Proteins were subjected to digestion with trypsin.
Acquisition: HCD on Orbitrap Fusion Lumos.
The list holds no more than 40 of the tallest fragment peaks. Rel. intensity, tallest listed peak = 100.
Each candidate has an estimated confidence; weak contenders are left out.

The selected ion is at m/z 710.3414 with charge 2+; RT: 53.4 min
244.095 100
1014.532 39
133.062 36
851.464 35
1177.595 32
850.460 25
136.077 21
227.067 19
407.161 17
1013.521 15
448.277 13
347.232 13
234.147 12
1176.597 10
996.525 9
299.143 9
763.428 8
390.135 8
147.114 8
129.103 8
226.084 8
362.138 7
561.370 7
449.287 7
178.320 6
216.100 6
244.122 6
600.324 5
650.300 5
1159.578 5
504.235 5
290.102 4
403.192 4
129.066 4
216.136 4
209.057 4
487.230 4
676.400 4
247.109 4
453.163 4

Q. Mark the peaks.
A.
147.114 y1
234.147 y2
347.232 y3
448.277 y4
561.370 y5
676.400 y6
763.428 y7
850.460 y8
1013.521 y9
1176.597 y10
244.095 b2
407.161 b3
129.103 y1-H2O
216.136 y2-H2O
1159.578 y10-NH3
226.084 b2-H2O
227.067 b2-NH3
390.135 b3-NH3
216.100 a2
290.102 internal-SSD
136.077 imm Y

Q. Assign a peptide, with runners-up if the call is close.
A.
- DQYYSSDITLSK | secure, 99%

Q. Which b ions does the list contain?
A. b2 and b3.

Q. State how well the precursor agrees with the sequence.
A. The calculated m/z equals 710.3355; accordingly, the error equals +8.2 ppm.